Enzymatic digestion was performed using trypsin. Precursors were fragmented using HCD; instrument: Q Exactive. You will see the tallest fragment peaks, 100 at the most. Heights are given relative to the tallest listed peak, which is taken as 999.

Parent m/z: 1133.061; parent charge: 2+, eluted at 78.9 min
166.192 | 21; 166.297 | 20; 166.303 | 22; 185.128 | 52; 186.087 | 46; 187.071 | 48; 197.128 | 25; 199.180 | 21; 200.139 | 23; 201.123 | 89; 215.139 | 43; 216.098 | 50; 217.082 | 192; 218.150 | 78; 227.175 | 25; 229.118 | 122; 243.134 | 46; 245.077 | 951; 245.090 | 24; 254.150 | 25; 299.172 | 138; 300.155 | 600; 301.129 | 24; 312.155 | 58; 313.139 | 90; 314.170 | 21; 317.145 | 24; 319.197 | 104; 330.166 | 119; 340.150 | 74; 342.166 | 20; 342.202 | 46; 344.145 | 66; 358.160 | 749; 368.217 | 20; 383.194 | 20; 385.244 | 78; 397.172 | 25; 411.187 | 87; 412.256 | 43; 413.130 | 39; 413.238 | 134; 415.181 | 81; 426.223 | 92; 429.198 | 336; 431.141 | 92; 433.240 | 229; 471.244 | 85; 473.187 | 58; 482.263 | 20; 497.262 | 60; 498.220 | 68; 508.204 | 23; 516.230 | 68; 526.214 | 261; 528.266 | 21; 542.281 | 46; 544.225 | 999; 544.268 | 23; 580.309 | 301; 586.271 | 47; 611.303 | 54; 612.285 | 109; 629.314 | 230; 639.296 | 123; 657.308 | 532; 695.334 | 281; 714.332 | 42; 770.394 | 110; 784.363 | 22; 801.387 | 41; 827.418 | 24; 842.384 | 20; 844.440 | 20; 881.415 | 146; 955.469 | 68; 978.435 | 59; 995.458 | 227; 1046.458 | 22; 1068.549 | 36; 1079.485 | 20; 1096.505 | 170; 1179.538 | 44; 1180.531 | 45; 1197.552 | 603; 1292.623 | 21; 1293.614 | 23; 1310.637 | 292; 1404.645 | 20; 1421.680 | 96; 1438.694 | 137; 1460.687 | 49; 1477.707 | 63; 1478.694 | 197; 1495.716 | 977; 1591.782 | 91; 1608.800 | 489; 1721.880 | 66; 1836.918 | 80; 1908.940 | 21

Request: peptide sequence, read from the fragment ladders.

Precursor at m/z 1133.061 and 2+, hence neutral mass 2264.107 Da.

y series, reading in from the C-terminus, initial value water plus a proton (19.018):
y2 218.150: +199.132 = a gap consistent with A + K
y3 319.197: +101.047 = T
y4 433.240: +114.043 = N
y5 580.309: +147.069 = F
y6 695.334: +115.025 = D
y7 881.415: +186.081 = W
y8 995.458: +114.043 = N
y9 1096.505: +101.047 = T
y10 1197.552: +101.047 = T
y11 1310.637: +113.085 = L/I
y12 1438.694: +128.057 = Q
y13 1495.716: +57.022 = G
y14 1608.800: +113.084 = L/I
y15 1721.880: +113.080 = L/I
y16 1836.918: +115.038 = D
Between the last y ion and the whole peptide (MH+): 428.20 = a gap, not read here

In the b series, reading runs from the N-terminus and begins at a proton (1.007):
b2 245.077: +244.070 = a gap consistent with D + E, or M(+15.99) + P
b3 358.160: +113.083 = L/I
b4 429.198: +71.038 = A
b5 544.225: +115.027 = D
b6 657.308: +113.083 = L/I
b7 770.394: +113.086 = L/I
b8 827.418: +57.024 = G
b9 955.469: +128.051 = Q
b10 1068.549: +113.080 = L/I

Together the steps give [gap 244.070]LADLLGQLTTNWDFNT[gap 199.132], with each open stretch written as its mass. Leu and Ile weigh the same, so both are written L.

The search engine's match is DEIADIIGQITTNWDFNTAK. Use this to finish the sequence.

Gap 244.070 -> DE (244.070)
Gap 199.132 -> AK (199.132)
The whole peptide comes to 2264.096 Da, against 2264.107 measured.

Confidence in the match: 99%
Ions assigned:
m/z 544.225: b5
m/z 1495.716: y13
m/z 245.077: b2
m/z 358.160: b3
m/z 1197.552: y10
m/z 300.155: internal IAD
m/z 657.308: b6
m/z 1608.800: y14
m/z 429.198: b4
m/z 580.309: y5
m/z 1310.637: y11
m/z 695.334: y6
m/z 526.214: b5-H2O
m/z 629.314: a6
m/z 433.240: y4
m/z 995.458: y8
m/z 1478.694: y13-NH3
m/z 217.082: a2
m/z 1096.505: y9
m/z 881.415: y7
m/z 299.172: internal IGQ
m/z 1438.694: y12
m/z 413.238: internal IADI
m/z 639.296: b6-H2O
m/z 229.118: internal DI
m/z 330.166: a3
m/z 770.394: b7
m/z 319.197: y3
m/z 1421.680: y12-NH3
m/z 1591.782: y14-NH3
m/z 201.123: y2-NH3
m/z 411.187: b4-H2O
m/z 1836.918: y16
m/z 218.150: y2
m/z 340.150: b3-H2O
m/z 955.469: b9
m/z 516.230: a5
m/z 1721.880: y15
m/z 1477.707: y13-H2O
m/z 978.435: y8-NH3
m/z 185.128: internal IA
m/z 216.098: internal TN
m/z 187.071: internal AD
m/z 186.087: internal GQ
m/z 342.202: internal DII
m/z 243.134: internal EI
m/z 1180.531: y10-NH3
m/z 1179.538: y10-H2O
m/z 215.139: internal IT
m/z 412.256: internal IIGQ
m/z 1068.549: b10
m/z 197.128: internal IT-H2O
m/z 227.175: internal II
m/z 301.129: internal NW
m/z 317.145: internal TTN
m/z 827.418: b8
m/z 200.139: y2-H2O
m/z 1293.614: y11-NH3
m/z 314.170: internal EIA
m/z 1292.623: y11-H2O
m/z 199.180: internal II-CO
m/z 1079.485: y9-NH3